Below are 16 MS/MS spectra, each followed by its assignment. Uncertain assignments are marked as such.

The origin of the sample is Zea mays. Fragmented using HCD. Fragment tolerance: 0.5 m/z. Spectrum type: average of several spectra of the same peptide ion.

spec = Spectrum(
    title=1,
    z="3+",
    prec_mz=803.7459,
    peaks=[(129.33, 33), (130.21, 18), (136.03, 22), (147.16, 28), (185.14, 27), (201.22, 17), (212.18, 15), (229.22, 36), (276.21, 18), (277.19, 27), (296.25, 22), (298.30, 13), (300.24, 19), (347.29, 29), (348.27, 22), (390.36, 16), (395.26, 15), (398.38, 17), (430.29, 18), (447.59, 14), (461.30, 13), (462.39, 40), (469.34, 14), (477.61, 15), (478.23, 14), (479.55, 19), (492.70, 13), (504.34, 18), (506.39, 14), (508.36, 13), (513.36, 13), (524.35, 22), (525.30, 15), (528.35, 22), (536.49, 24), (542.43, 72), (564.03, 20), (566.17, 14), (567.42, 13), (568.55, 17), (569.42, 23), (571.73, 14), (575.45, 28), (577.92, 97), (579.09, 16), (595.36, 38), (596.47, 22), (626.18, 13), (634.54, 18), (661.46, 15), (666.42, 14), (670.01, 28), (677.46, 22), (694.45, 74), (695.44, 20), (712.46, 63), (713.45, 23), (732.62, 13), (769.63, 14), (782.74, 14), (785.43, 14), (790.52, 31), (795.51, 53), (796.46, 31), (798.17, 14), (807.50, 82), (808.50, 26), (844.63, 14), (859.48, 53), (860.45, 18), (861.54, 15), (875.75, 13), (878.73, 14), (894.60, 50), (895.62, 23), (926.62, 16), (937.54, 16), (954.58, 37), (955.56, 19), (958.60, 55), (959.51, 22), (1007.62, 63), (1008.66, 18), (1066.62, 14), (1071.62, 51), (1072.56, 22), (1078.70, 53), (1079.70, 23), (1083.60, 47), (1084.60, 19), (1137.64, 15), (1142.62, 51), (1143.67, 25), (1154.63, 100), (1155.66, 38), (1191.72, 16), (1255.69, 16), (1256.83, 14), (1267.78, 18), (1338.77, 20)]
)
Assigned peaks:
* 147.16 = y1+
* 201.22 = a2+
* 212.18 = b2-NH3+
* 229.22 = b2+
* 276.21 = y2+
* 298.30 = b6++
* 300.24 = b3+
* 347.29 = y3+
* 430.29 = y7++
* 462.39 = y4+
* 524.35 = b5+
* 536.49 = y9++
* 542.43 = b10++
* 575.45 = y5+
* 577.92 = b11++
* 595.36 = b6+
* 634.54 = b12++
* 666.42 = a7+
* 670.01 = b13++
* 694.45 = b7+
* 712.46 = y6+
* 713.45 = y6+ isotope
* 790.52 = b8-NH3+
* 798.17 = precursor-H2O+++
* 807.50 = b8+
* 808.50 = b8+ isotope
* 859.48 = y7+
* 860.45 = y7+ isotope
* 926.62 = a9+
* 937.54 = b9-NH3+
* 954.58 = b9+
* 955.56 = b9+ isotope
* 958.60 = y8+
* 959.51 = y8+ isotope
* 1066.62 = b10-NH3+
* 1071.62 = y9+
* 1072.56 = y9+ isotope
* 1083.60 = b10+
* 1084.60 = b10+ isotope
* 1142.62 = y10+
* 1143.67 = y10+ isotope
* 1154.63 = b11+
* 1155.66 = b11+ isotope
* 1255.69 = y11+
* 1256.83 = y11+ isotope
* 1267.78 = b12+
* 1338.77 = b13+
Assignment: NNASHAVLFEALALVM[+15.9949]HLDAEK [0.99]
Explained intensity: 59%

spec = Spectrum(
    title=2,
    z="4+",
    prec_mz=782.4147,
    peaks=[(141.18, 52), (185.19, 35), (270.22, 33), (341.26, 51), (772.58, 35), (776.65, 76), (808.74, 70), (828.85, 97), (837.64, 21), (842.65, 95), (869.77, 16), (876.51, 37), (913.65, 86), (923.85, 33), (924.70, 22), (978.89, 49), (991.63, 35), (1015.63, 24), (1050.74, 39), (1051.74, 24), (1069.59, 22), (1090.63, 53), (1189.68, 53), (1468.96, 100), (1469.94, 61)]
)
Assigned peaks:
* 141.18 = a2+
* 341.26 = b4+
* 808.74 = y15++
* 828.85 = y24+++
* 842.65 = y8+
* 869.77 = b18-H2O++
* 913.65 = y9+
* 978.89 = y19++
* 1050.74 = y10+
* 1051.74 = y10+ isotope
* 1468.96 = y14+
* 1469.94 = y14+ isotope
Assignment: PADGESSPPPHVAVVAFPFSSHAAVLLSIAR [0.90]
Explained intensity: 61% | Source protein: Anthocyanidin 3-O-glucosyltransferase (BZ1, P16166)

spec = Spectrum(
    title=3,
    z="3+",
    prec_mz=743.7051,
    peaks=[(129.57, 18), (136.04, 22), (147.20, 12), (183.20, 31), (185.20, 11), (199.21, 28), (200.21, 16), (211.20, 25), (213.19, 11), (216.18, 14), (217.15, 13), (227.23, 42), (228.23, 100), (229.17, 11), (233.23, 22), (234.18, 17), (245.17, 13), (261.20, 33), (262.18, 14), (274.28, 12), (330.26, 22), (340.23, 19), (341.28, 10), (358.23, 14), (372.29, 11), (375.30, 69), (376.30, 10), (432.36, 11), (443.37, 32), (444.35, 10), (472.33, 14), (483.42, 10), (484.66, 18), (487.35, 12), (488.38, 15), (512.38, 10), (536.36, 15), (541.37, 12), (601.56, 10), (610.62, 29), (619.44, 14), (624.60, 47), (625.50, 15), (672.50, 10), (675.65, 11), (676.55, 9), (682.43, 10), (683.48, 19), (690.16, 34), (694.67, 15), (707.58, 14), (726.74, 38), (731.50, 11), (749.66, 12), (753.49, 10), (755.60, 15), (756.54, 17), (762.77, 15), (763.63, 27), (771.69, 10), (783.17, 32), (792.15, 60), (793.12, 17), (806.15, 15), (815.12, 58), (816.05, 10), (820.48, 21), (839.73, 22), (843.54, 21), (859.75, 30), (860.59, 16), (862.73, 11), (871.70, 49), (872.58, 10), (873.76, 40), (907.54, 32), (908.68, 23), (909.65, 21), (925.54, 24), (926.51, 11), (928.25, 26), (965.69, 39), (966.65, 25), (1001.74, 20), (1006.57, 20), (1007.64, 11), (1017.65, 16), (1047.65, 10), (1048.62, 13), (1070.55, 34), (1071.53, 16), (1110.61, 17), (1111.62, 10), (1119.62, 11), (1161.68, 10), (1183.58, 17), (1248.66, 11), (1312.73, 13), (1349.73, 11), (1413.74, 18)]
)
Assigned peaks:
* 136.04 = immonium Y
* 147.20 = y1+
* 211.20 = b2-NH3+
* 228.23 = b2+
* 261.20 = y2+
* 358.23 = b3-NH3+
* 372.29 = y3-NH3+
* 375.30 = b3+
* 376.30 = b3+ isotope
* 488.38 = b4+
* 536.36 = y4+
* 601.56 = b5+
* 683.48 = y5+
* 707.58 = y11++
* 771.69 = y12++
* 815.12 = y13++
* 820.48 = y6+
* 871.70 = y14++
* 907.54 = y7+
* 908.68 = y7+ isotope
* 928.25 = y15++
* 1001.74 = y16++
* 1070.55 = y8+
* 1071.53 = y8+ isotope
* 1183.58 = y9+
* 1312.73 = y10+
* 1413.74 = y11+
Assignment: LNFLLSQTELYSHFM[+15.9949]QNK [0.99]
Explained intensity: 35%

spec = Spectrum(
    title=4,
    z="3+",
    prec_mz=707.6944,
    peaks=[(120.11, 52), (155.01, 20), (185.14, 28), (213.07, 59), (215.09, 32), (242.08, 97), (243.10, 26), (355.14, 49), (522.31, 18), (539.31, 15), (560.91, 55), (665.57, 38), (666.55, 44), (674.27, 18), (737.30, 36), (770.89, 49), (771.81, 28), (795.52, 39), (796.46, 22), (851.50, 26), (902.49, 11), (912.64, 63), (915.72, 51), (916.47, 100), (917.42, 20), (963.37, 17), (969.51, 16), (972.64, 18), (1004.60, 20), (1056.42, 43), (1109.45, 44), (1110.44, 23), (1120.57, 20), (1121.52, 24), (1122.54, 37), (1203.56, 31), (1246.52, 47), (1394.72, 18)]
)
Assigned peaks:
* 120.11 = immonium F
* 242.08 = y2-H2O+
* 355.14 = b4+
* 737.30 = y6+
* 770.89 = y12++
* 912.64 = y15++
* 963.37 = y8-NH3+
* 1004.60 = y17++
* 1109.45 = y9+
* 1110.44 = y9+ isotope
* 1246.52 = y10+
Assignment: LIAGIIFM[+15.9949]HEQDYNEALK [0.90]
Explained intensity: 37%

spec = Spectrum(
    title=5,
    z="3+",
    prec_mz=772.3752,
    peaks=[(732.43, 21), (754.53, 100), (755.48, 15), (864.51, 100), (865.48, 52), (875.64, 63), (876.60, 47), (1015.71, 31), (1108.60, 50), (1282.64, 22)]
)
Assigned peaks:
* 864.51 = y9+
* 865.48 = y9+ isotope
* 875.64 = b9+
* 1015.71 = b11-H2O+
* 1108.60 = y11+
* 1282.64 = y13+
Assignment: LVQAHIAAASASSDETGQGDASTK [0.60]

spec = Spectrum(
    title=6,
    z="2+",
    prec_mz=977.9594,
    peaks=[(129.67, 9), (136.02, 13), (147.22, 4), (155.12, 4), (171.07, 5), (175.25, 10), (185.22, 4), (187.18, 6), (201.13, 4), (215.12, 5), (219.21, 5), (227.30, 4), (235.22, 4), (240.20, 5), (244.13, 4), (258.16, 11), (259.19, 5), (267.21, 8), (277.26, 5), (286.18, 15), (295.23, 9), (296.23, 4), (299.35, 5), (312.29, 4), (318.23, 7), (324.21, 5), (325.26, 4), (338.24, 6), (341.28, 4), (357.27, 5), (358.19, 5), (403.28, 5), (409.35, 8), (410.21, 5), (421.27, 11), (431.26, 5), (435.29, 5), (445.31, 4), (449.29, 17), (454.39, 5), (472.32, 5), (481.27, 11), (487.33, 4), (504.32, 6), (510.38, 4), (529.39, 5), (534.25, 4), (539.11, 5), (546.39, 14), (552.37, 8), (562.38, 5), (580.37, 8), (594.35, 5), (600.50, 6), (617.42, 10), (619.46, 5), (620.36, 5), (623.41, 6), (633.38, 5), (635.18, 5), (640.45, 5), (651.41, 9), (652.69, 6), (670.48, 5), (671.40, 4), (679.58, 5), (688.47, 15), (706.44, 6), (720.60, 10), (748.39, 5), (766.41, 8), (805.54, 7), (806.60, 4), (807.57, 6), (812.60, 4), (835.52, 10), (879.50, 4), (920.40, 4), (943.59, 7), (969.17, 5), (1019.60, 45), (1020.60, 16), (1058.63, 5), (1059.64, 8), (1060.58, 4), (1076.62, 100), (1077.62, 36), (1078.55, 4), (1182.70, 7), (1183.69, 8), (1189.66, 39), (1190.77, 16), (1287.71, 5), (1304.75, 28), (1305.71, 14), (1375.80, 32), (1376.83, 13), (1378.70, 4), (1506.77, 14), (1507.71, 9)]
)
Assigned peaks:
* 136.02 = immonium Y
* 155.12 = b2-H2O+
* 175.25 = y1+
* 258.16 = a3+
* 286.18 = b3+
* 338.24 = y2+
* 409.35 = y3+
* 421.27 = a4+
* 431.26 = b4-H2O+
* 449.29 = b4+
* 510.38 = y9++
* 529.39 = y4-NH3+
* 546.39 = y4+
* 552.37 = a5+
* 562.38 = b5-H2O+
* 580.37 = b5+
* 617.42 = y5+
* 623.41 = a6+
* 633.38 = b6-H2O+
* 651.41 = b6+
* 670.48 = y6-H2O+
* 688.47 = y6+
* 748.39 = b7-H2O+
* 766.41 = b7+
* 835.52 = y7+
* 879.50 = b8+
* 969.17 = precursor-H2O++
* 1019.60 = y9+
* 1020.60 = y9+ isotope
* 1058.63 = y10-H2O+
* 1059.64 = y10-NH3+
* 1060.58 = y10-NH3+ isotope
* 1076.62 = y10+
* 1077.62 = y10+ isotope
* 1189.66 = y11+
* 1190.77 = y11+ isotope
* 1287.71 = y12-NH3+
* 1304.75 = y12+
* 1305.71 = y12+ isotope
* 1375.80 = y13+
* 1376.83 = y13+ isotope
* 1506.77 = y14+
* 1507.71 = y14+ isotope
Assignment: N[+0.9840]GIYMADIGPSFAAHAYR [0.99]
Explained intensity: 66%

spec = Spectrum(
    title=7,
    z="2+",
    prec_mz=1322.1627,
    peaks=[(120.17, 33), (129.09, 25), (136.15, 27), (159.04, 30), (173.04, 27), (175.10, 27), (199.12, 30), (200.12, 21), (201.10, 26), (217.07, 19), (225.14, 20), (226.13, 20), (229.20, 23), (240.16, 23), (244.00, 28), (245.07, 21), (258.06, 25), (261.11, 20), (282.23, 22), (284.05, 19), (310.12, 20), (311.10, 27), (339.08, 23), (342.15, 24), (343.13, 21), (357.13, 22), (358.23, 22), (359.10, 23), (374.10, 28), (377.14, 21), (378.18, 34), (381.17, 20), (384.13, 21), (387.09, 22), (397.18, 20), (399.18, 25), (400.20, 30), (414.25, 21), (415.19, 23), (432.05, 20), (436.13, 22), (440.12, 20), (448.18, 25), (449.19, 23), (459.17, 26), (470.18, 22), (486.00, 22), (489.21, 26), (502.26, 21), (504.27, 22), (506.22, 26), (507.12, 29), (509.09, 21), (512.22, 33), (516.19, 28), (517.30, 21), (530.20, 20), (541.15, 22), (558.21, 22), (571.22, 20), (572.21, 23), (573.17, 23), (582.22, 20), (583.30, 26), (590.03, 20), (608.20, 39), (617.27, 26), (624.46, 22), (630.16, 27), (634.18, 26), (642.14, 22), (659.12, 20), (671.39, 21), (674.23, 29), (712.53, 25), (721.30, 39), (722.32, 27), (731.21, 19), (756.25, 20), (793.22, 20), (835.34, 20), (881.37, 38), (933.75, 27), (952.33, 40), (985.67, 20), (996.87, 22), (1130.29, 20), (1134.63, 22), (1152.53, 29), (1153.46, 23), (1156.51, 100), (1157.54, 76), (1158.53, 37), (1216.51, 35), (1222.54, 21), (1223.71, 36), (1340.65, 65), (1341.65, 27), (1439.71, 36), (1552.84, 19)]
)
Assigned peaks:
* 129.09 = y1-H2O+
* 136.15 = immonium Y
* 173.04 = a2+
* 201.10 = b2+
* 217.07 = y2-NH3+
* 378.18 = y4+
* 489.21 = y5-H2O+
* 506.22 = a5+
* 507.12 = y5+
* 516.19 = b5-H2O+
* 608.20 = y6+
* 617.27 = b6-H2O+
* 721.30 = y7+
* 881.37 = y8+
* 952.33 = y9+
* 1152.53 = y11+
* 1153.46 = y11+ isotope
* 1156.51 = y22-H2O++
* 1340.65 = y13+
* 1341.65 = y13+ isotope
* 1439.71 = y14+
* 1552.84 = y15+
Assignment: LSIGYTQAQELVSTSLAC[+57.0215]LTESGSK [0.90]
Explained intensity: 28%

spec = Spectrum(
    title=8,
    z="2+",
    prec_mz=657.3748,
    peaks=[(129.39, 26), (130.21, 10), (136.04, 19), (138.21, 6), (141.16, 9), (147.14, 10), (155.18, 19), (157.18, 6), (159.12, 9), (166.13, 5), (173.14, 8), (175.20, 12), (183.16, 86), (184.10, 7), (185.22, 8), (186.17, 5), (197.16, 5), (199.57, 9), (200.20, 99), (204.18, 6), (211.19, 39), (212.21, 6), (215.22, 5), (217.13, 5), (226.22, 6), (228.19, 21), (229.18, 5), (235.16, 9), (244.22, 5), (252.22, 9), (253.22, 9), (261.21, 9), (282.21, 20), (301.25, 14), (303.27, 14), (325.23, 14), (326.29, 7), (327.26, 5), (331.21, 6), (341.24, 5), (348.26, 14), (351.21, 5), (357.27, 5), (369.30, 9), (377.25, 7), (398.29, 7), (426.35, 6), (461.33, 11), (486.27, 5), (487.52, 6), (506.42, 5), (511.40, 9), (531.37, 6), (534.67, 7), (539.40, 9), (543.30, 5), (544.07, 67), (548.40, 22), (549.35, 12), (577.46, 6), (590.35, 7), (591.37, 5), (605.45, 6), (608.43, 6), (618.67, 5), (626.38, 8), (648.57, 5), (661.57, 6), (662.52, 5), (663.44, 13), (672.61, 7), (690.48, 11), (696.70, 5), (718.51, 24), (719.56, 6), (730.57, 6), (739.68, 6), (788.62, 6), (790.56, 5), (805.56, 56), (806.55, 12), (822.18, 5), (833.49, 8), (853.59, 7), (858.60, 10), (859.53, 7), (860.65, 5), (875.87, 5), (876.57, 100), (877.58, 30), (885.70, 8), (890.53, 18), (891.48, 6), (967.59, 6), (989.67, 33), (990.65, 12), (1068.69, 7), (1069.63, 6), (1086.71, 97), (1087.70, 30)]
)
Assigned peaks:
* 147.14 = y1+
* 200.20 = a2+
* 211.19 = b2-NH3+
* 228.19 = b2+
* 244.22 = y2-NH3+
* 261.21 = y2+
* 325.23 = b3+
* 348.26 = y3+
* 461.33 = y4+
* 531.37 = y5-NH3+
* 544.07 = y11++
* 548.40 = y5+
* 661.57 = y6+
* 718.51 = y7+
* 719.56 = y7+ isotope
* 805.56 = y8+
* 806.55 = y8+ isotope
* 853.59 = b9+
* 858.60 = y9-H2O+
* 876.57 = y9+
* 877.58 = y9+ isotope
* 989.67 = y10+
* 990.65 = y10+ isotope
* 1068.69 = y11-H2O+
* 1086.71 = y11+
* 1087.70 = y11+ isotope
Assignment: NLPLASGLSLSNK [0.99]
Explained intensity: 53%

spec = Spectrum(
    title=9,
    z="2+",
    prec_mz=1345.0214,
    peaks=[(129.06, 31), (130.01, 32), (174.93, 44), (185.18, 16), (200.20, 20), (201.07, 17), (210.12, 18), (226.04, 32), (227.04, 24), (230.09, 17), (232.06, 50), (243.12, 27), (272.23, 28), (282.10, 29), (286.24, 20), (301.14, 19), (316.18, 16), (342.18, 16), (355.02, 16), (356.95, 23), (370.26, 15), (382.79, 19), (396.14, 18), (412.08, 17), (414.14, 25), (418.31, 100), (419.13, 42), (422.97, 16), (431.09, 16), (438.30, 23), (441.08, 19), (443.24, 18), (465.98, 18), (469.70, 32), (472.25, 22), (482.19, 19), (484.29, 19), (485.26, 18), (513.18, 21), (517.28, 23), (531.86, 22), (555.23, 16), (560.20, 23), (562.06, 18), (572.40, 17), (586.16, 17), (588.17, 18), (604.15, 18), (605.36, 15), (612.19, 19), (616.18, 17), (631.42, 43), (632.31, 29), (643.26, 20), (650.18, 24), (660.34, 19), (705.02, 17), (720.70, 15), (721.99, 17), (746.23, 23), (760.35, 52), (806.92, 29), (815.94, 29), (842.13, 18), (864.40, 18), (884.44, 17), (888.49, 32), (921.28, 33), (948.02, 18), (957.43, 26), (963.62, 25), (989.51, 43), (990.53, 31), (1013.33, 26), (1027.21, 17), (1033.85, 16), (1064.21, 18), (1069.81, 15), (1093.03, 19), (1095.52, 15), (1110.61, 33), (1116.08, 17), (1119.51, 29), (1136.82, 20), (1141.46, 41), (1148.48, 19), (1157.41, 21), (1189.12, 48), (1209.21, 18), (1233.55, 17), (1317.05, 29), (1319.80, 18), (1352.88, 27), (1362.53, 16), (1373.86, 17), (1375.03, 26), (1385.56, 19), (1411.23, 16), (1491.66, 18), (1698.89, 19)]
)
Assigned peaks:
* 174.93 = y1+
* 232.06 = y2+
* 342.18 = a4+
* 370.26 = b4+
* 418.31 = y3+
* 517.28 = y4+
* 631.42 = y5+
* 760.35 = y6+
* 888.49 = y7+
* 989.51 = y8+
* 990.53 = y8+ isotope
* 1189.12 = y20++
* 1233.55 = y10+
* 1362.53 = y11+
Assignment: QIAGGDDS[+79.9663]MDEQEDETQENVWGR [0.98]
Explained intensity: 22%

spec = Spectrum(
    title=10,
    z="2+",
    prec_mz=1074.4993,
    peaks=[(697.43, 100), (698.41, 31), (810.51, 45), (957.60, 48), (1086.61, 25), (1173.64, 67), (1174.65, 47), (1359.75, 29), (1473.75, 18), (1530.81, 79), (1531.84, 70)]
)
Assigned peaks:
* 697.43 = y7+
* 698.41 = y7+ isotope
* 810.51 = y8+
* 957.60 = y9+
* 1086.61 = y10+
* 1173.64 = y11+
* 1174.65 = y11+ isotope
* 1359.75 = y13+
* 1473.75 = y14+
* 1530.81 = y15+
* 1531.84 = y15+ isotope
Assignment: M[+15.9949]AAQTVGNSVSEFLSGFSDGK [0.90]
Explained intensity: 100%

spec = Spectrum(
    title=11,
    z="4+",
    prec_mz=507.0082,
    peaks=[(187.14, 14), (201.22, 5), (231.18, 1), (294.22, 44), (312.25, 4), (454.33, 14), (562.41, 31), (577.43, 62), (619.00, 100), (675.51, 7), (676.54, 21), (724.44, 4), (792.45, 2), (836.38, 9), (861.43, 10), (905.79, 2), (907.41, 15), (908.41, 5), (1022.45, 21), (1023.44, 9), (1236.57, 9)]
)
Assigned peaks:
* 187.14 = a2+
* 201.22 = b4++
* 294.22 = y2+
* 312.25 = b3-H2O+
* 577.43 = y5+
* 619.00 = b11++
* 675.51 = b12++
* 676.54 = y6+
* 724.44 = b7+
* 861.43 = b8+
* 905.79 = y16++
* 1236.57 = b11+
Assignment: LTDAGHEHMEDIVGLIFK [0.90]
Explained intensity: 72%

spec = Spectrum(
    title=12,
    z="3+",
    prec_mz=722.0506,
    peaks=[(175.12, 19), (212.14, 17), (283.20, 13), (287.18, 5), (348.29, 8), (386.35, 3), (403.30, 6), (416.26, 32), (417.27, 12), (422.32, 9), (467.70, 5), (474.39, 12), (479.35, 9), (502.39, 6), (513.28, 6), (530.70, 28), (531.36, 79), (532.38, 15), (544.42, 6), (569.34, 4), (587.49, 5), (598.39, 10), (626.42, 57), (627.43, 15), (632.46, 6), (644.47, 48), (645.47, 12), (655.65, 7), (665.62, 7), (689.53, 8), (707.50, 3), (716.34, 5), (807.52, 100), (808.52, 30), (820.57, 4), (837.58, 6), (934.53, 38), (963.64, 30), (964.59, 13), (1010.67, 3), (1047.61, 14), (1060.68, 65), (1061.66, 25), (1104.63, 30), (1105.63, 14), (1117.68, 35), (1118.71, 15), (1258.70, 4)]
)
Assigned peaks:
* 175.12 = y1+
* 287.18 = y2-NH3+
* 386.35 = y3-NH3+
* 403.30 = y3+
* 416.26 = b3+
* 417.27 = b3+ isotope
* 467.70 = b8++
* 474.39 = y4+
* 513.28 = b4+
* 530.70 = y10++
* 531.36 = y5+
* 532.38 = y5+ isotope
* 598.39 = a5+
* 626.42 = b5+
* 644.47 = y6+
* 645.47 = y6+ isotope
* 716.34 = precursor-H2O+++
* 807.52 = y7+
* 808.52 = y7+ isotope
* 820.57 = b7+
* 934.53 = b8+
* 963.64 = y9+
* 964.59 = y9+ isotope
* 1047.61 = b9+
* 1060.68 = y10+
* 1061.66 = y10+ isotope
* 1104.63 = b10+
* 1105.63 = b10+ isotope
* 1117.68 = y11+
* 1118.71 = y11+ isotope
* 1258.70 = b12+
Assignment: MFHPLPPNLGPGVYLGAVER [0.99]
Explained intensity: 85%

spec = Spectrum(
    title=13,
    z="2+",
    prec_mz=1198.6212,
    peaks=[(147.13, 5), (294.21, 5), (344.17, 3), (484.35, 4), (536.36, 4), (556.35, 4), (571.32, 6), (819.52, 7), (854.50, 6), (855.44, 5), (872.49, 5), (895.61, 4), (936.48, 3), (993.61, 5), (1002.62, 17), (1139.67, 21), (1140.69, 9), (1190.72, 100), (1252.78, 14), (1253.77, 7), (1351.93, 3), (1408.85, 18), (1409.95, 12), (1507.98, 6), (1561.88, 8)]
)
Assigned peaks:
* 147.13 = y1+
* 571.32 = b6+
* 872.49 = b9-NH3+
* 1002.62 = y10+
* 1139.67 = y11+
* 1140.69 = y11+ isotope
* 1252.78 = y12+
* 1253.77 = y12+ isotope
* 1351.93 = y13+
* 1408.85 = y14+
* 1409.95 = y14+ isotope
* 1507.98 = y15+
* 1561.88 = b16-NH3+
Assignment: QTVGNAC[+57.0215]GTVGVIHAIGNATSQIK [0.90]
Explained intensity: 47%

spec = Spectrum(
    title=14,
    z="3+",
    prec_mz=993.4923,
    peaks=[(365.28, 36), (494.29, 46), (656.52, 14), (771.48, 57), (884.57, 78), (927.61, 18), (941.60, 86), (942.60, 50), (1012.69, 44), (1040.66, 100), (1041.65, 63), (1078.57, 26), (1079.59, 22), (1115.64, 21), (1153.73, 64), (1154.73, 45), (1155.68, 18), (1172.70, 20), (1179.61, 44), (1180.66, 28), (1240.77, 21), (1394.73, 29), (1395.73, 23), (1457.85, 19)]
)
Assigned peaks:
* 365.28 = y3+
* 494.29 = y4+
* 771.48 = b7+
* 884.57 = b8+
* 941.60 = b9+
* 942.60 = b9+ isotope
* 1012.69 = a10+
* 1040.66 = b10+
* 1041.65 = b10+ isotope
* 1078.57 = y9+
* 1079.59 = y9+ isotope
* 1153.73 = b11+
* 1154.73 = b11+ isotope
* 1179.61 = y10+
* 1180.66 = y10+ isotope
* 1240.77 = b12+
* 1394.73 = y12+
* 1395.73 = y12+ isotope
Assignment: LREDGSLIGVLSTDQSQTDNELLEM[+15.9949]AK [0.90]
Explained intensity: 89%

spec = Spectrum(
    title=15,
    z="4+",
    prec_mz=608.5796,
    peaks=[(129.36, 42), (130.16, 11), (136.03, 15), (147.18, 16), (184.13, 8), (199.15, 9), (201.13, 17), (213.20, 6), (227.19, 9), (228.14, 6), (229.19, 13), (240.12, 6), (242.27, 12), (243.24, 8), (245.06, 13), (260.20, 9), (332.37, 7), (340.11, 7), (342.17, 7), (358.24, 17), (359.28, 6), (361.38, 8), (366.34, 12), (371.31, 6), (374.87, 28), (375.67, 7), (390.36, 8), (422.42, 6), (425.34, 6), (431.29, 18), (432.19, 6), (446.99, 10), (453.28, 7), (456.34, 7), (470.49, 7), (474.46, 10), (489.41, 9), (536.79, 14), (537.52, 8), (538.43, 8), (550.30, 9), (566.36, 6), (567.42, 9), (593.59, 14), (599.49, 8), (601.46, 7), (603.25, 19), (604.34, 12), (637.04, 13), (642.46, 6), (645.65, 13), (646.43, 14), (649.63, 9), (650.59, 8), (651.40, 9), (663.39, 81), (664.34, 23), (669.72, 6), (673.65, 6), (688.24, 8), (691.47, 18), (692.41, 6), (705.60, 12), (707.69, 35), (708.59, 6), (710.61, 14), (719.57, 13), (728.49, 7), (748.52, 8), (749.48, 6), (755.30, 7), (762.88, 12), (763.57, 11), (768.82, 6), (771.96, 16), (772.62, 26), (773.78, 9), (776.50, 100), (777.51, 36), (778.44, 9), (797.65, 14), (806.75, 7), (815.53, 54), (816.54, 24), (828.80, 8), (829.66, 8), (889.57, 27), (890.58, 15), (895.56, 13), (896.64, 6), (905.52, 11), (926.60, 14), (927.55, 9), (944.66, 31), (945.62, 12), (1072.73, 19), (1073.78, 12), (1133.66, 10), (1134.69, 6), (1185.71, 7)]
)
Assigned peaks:
* 136.03 = immonium Y
* 147.18 = y1+
* 242.27 = y2-H2O+
* 260.20 = y2+
* 332.37 = b5++
* 361.38 = y3+
* 456.34 = y4-H2O+
* 474.46 = y4+
* 567.42 = b9++
* 593.59 = y10++
* 663.39 = b5+
* 664.34 = b5+ isotope
* 707.69 = y12++
* 748.52 = a6+
* 771.96 = y13++
* 776.50 = b6+
* 777.51 = b6+ isotope
* 815.53 = y7+
* 816.54 = y7+ isotope
* 828.80 = y14++
* 889.57 = b7+
* 890.58 = b7+ isotope
* 926.60 = y8-H2O+
* 944.66 = y8+
* 945.62 = y8+ isotope
* 1072.73 = y9+
* 1073.78 = y9+ isotope
* 1133.66 = b9+
* 1134.69 = b9+ isotope
* 1185.71 = y10+
Assignment: LYRDDLLEDLLKEPDEITIK [0.99]
Explained intensity: 47%

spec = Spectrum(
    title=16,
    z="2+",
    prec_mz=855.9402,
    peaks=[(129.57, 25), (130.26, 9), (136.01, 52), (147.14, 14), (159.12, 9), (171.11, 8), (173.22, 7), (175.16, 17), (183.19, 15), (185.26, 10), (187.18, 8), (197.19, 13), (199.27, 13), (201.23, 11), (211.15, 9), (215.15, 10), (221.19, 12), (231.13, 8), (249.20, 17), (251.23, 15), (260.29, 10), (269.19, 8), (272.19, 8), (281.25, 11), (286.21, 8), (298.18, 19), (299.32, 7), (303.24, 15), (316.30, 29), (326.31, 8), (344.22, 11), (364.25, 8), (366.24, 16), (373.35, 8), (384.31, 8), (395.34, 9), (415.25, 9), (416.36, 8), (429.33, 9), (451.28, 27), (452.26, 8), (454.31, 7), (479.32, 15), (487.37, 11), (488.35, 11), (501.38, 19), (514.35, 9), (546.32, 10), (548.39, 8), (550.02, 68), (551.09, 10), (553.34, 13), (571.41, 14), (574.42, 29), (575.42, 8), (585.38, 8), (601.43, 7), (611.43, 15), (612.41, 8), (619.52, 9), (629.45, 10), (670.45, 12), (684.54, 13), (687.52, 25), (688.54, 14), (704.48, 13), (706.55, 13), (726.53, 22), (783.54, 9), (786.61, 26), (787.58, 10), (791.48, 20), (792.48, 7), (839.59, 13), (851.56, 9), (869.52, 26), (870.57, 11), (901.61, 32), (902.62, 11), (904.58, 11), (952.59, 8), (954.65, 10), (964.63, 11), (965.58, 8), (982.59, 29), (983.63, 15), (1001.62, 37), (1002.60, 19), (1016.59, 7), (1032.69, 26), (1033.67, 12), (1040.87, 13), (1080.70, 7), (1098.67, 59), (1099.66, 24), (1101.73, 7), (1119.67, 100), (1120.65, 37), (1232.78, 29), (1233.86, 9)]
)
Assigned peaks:
* 136.01 = immonium Y
* 173.22 = a2+
* 175.16 = y1+
* 183.19 = b2-H2O+
* 201.23 = b2+
* 286.21 = y2-NH3+
* 298.18 = b3-H2O+
* 303.24 = y2+
* 316.30 = b3+
* 416.36 = y3+
* 451.28 = a4+
* 479.32 = b4+
* 487.37 = y4+
* 574.42 = y5+ or b5-H2O+
* 670.45 = y6-NH3+
* 687.52 = y6+
* 688.54 = y6+ isotope
* 786.61 = y7+
* 787.58 = y7+ isotope
* 901.61 = y8+
* 902.62 = y8+ isotope
* 1032.69 = y9+
* 1033.67 = y9+ isotope
* 1101.73 = y10-H2O+
* 1119.67 = y10+
* 1120.65 = y10+ isotope
* 1232.78 = y11+
* 1233.86 = y11+ isotope
Assignment: LSDYISMDVLSAIQR [0.99]
Explained intensity: 39%